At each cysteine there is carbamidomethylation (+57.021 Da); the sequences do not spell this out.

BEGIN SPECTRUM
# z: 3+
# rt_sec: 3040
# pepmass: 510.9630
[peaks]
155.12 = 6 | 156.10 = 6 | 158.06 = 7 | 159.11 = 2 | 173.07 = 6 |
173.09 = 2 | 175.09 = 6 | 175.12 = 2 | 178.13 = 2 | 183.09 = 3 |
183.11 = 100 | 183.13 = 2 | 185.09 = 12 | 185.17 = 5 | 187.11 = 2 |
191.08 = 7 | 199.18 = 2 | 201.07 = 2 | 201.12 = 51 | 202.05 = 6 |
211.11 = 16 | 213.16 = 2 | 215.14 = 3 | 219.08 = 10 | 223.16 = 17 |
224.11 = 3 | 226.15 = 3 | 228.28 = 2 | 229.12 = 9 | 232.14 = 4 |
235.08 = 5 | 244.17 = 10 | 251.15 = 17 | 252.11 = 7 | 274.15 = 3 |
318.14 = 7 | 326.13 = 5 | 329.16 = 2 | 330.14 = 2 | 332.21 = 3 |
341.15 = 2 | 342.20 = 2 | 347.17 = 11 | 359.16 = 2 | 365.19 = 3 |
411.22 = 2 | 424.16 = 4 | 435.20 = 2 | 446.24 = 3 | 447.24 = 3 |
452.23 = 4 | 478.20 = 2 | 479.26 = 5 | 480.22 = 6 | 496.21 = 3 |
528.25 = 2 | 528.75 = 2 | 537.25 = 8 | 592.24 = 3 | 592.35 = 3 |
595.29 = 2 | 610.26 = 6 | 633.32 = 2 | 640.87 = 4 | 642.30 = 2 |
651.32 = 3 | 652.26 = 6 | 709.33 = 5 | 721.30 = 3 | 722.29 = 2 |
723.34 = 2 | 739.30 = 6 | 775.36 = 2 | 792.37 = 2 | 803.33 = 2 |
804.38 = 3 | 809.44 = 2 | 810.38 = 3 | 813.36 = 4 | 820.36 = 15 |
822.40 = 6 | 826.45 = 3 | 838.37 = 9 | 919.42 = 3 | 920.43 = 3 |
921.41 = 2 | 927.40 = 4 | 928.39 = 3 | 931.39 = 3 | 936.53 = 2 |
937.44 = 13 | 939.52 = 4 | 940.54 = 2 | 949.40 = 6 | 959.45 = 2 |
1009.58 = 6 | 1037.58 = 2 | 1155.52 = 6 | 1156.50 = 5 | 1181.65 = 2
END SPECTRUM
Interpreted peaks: a2 = 223.16, y2-H2O = 226.15, y2 = 244.17, b2 = 251.15, b3-H2O = 332.21, b4 = 479.26, b5 = 592.35, y11++ = 640.87, y7-NH3 = 809.44, y7 = 826.45, y8 = 939.52, y10 = 1181.65
Assignment: HLVEIINRPNTPK
Conf.: good, 90%
Alternative assignments: -
Modified residues: none
Elemental formula: C68H115N21O19
Monoisotopic mass: 1529.8678 Da
Bonds covered: 6 of 12
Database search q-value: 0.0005
Measured neutral mass: 1529.867 Da
Order not fixed by the main ion series: H1-L2, N7-T11, P12-K13

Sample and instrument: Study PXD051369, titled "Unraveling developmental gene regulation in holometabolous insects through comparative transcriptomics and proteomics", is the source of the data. Sample from Bombyx mori. Sample conditions: material: whole animal; time: egg, freshly laid (white); stage: egg. Enzyme used for proteolysis: trypsin. Instrument: Orbitrap Exploris 480 (fragmentation by HCD).